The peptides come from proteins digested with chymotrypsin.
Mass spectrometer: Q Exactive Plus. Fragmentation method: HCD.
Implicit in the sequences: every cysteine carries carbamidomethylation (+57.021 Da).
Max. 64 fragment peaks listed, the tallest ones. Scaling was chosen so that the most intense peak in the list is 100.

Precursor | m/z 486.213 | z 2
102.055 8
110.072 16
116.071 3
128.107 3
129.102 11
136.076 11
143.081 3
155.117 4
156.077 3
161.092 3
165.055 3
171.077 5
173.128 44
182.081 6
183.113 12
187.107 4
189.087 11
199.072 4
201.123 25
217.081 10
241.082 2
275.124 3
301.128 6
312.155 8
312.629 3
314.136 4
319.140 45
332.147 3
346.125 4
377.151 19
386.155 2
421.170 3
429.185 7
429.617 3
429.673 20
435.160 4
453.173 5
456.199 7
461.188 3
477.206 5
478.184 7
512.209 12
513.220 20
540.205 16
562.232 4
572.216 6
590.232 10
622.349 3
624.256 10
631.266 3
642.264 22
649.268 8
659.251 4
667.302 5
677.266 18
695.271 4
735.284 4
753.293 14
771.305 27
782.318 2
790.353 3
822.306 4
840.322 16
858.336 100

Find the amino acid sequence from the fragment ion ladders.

Precursor m/z 486.213, charge 2+, neutral mass 970.411 Da.

From the C-terminus, the y series, with water plus one proton (19.018) as its origin:
y1 182.081: +163.063 = Y
y2 319.140: +137.059 = H
y3 456.199: +137.059 = H
y4 513.220: +57.021 = G
y5 642.264: +129.044 = E
y6 771.305: +129.041 = E
y7 858.336: +87.031 = S
Delta (MH+ - last y): 113.08 = L/I

b series, reading in from the N-terminus, initial value a proton (1.007):
b2 201.123: +200.116 = tentatively L/I + S, or T + V, order unknown
b(n) 790.353: +589.230 = an unassigned stretch
Subtracting water and the last b ion from MH+: 163.06 = Y

The spectrum is assigned to ISEEGHHY, calculated mass 970.414 Da. Note that the steps do not separate L from I.

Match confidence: 99%
Peak identities:
- imm E, 102.06
- imm H, 110.07
- imm Y, 136.08
- a2, 173.13
- y1, 182.08
- b2-H2O, 183.11
- SE-CO internal, 189.09
- SE-H2O internal, 199.07
- b2, 201.12
- SE internal, 217.08
- HH internal, 275.12
- y2-H2O, 301.13
- b3-H2O, 312.16
- y5-H2O 2+, 312.63
- y2, 319.14
- GHH internal, 332.15
- SEE internal, 346.13
- y6-H2O 2+, 377.15
- y6 2+, 386.16
- y7 2+, 429.67
- EEGH internal, 453.17
- y3, 456.20
- EGHH internal, 461.19
- precursor-H2O 2+, 477.21
- y4, 513.22
- y5-H2O, 624.26
- y5, 642.26
- y6-H2O, 753.29
- y6, 771.31
- b7, 790.35
- y7-H2O, 840.32
- y7, 858.34